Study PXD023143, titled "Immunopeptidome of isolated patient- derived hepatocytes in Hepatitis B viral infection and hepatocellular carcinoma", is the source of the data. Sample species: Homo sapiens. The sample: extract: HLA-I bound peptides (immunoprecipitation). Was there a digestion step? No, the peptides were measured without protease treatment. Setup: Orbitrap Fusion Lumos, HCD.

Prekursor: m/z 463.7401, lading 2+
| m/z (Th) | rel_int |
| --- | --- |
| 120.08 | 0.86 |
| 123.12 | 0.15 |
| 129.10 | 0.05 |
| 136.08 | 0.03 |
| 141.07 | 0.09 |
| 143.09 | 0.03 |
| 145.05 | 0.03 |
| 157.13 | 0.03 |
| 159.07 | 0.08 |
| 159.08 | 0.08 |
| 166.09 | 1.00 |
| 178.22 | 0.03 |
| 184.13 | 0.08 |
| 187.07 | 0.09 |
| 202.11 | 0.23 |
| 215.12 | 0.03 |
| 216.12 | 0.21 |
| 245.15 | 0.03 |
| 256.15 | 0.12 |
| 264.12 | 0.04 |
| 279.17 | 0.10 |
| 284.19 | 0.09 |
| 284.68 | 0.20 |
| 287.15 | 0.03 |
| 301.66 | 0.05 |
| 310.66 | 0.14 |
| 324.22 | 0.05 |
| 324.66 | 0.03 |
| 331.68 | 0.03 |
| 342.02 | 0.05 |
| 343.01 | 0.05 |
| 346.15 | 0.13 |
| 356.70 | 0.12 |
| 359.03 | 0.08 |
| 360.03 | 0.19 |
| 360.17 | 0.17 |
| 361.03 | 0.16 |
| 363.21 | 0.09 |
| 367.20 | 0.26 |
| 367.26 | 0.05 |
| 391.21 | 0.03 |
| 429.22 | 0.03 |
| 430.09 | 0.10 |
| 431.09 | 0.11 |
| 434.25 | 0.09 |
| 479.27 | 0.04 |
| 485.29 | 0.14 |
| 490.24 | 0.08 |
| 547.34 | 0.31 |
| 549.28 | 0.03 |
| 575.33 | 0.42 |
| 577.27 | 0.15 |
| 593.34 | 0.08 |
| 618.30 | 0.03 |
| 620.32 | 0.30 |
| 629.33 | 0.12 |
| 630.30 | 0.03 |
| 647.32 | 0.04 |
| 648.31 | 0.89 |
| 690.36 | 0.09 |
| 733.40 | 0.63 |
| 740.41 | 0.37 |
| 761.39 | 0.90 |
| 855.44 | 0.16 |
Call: ADFRSALF
How sure: 99%
Mods: none; Calculated mass: 925.4658 Da; Intensity explained: 59%; Cleavages seen: 7 of 7; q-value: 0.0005; From protein: Protein O-mannosyl-transferase TMTC3 (TMTC3, Q6ZXV5); Species: Homo sapiens; Precursor neutral mass: 925.466 Da
Labelled peaks:
120.08	imm F
159.08	a2
166.09	y1
187.07	b2
279.17	y2
324.66	b6^2+
391.21	int(FRS)
490.24	b4
549.28	a5
575.33	y5-H2O
577.27	b5
593.34	y5
620.32	a6
630.30	b6-H2O
648.31	b6
733.40	a7
740.41	y6
761.39	b7
855.44	y7